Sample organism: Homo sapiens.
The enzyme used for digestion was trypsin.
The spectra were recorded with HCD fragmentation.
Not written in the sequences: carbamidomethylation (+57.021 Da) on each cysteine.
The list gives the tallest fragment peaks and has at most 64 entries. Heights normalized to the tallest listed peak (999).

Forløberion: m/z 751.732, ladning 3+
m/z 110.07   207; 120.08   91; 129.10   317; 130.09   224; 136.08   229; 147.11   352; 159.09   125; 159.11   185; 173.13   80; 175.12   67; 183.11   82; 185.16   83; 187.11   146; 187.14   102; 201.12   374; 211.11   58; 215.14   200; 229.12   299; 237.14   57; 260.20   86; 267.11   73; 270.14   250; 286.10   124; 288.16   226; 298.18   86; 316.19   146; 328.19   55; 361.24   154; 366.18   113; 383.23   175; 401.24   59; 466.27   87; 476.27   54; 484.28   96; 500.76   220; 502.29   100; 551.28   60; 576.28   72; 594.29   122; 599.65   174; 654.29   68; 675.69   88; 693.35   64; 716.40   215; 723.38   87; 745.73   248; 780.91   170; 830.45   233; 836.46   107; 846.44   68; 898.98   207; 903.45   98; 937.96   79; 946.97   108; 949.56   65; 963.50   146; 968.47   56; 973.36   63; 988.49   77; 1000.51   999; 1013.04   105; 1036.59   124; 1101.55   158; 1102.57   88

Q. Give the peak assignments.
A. imm(H) at 110.07; y1-H2O at 129.10; y1-NH3 at 130.09; imm(Y) at 136.08; y1 at 147.11; TL-CO internal at 187.14; a2 at 201.12; b2-H2O at 211.11; TL internal at 215.14; b2 at 229.12; y2 at 260.20; EH internal at 267.11; b3 at 328.19; y3 at 361.24; VEH internal at 366.18; y4 at 476.27; b5-H2O at 576.28; b5 at 594.29; y17(3+) at 675.69; b6 at 693.35; y12(2+) at 716.40; prec-H2O(3+) at 745.73; y13(2+) at 780.91; y14(2+) at 830.45; y15(2+) at 898.98; b16-H2O(2+) at 937.96; b16(2+) at 946.97; y16(2+) at 963.50; b17-H2O(2+) at 988.49; y17(2+) at 1013.04

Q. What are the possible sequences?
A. EVVEHVEPLRPYESLDTLK 99%